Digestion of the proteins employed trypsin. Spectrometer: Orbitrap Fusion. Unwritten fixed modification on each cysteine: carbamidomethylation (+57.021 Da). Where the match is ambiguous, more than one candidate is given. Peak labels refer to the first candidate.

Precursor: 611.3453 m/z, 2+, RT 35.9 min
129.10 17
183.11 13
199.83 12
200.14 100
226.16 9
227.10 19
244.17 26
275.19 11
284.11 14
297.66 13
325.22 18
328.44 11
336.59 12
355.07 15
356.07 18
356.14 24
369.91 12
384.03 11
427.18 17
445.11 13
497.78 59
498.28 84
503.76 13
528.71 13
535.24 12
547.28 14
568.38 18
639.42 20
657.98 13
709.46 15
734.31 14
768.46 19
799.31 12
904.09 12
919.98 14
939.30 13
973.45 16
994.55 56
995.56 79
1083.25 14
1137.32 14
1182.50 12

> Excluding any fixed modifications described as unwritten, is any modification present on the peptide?
No, none.

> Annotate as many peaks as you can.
[(129.10, "y1-H2O+"), (200.14, "a2+"), (226.16, "y2-H2O+"), (244.17, "y2+"), (325.22, "int PVK"), (356.14, "int PEE"), (427.18, "int PEEA"), (497.78, "y9++"), (568.38, "y5+"), (639.42, "y6+"), (768.46, "y7+"), (994.55, "y9+")]

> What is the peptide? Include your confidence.
NIPEEAPVKPK
Confidence in the match: almost certain

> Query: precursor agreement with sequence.
The calculated value is m/z 611.3455, and the resulting error is -0.4 ppm.